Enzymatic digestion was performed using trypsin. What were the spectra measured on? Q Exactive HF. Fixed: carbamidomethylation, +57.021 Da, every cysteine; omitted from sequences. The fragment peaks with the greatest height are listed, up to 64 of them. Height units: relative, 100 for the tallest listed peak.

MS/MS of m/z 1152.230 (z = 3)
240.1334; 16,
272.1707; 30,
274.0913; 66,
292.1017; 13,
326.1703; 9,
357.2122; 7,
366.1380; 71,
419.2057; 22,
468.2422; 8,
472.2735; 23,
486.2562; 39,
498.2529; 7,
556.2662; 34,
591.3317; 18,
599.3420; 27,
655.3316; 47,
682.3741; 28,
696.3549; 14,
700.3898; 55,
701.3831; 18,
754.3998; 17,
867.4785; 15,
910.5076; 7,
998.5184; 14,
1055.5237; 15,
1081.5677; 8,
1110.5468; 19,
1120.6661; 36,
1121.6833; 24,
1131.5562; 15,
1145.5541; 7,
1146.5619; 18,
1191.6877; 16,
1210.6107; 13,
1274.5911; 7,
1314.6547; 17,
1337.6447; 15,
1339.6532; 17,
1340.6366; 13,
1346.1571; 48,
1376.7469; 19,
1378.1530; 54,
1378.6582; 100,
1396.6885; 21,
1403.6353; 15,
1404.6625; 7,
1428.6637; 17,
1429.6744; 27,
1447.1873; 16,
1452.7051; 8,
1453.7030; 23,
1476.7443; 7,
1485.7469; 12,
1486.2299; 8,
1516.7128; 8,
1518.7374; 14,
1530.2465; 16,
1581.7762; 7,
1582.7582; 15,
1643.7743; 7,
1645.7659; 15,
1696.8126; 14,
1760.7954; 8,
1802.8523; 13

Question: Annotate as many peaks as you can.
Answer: 272.17 y2 | 419.21 y3 | 556.27 y4 | 655.33 y5 | 754.40 y6 | 867.48 y7 | 998.52 y8 | 1145.55 y9 | 1274.59 y10 | 1403.64 y11 | 1516.71 y12 | 1645.77 y13 | 1760.80 y14 | 1378.15 y22^2 | 1428.66 y23^2 | 357.21 b3 | 486.26 b4 | 599.34 b5 | 700.39 b6 | 1518.74 b25^2 | 591.33 y5-CH4SO | 1581.78 y13-CH4SO | 1346.16 y22-CH4SO^2 | 468.24 b4-H2O | 682.37 b6-H2O | 1146.56 precursor-NH3^3 | 326.17 internal PEV | 472.27 internal KELT | 696.35 internal PEVLQE | 1378.66 y22^2+i

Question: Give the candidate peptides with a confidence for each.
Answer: VEKELTPEVLQEWLDELEEM[Oxidation]MLVVHM[Oxidation]PR, high, 85%; else VEKELTPEVLQEWLDELEEMM[Oxidation]LVVHM[Oxidation]PR, very low, 5%
Positional isomers that this scan does not fully resolve.

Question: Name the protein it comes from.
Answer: Antithrombin-III (SERPINC1, P01008), residues 327 to 354.

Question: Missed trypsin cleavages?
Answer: 1, located after K3.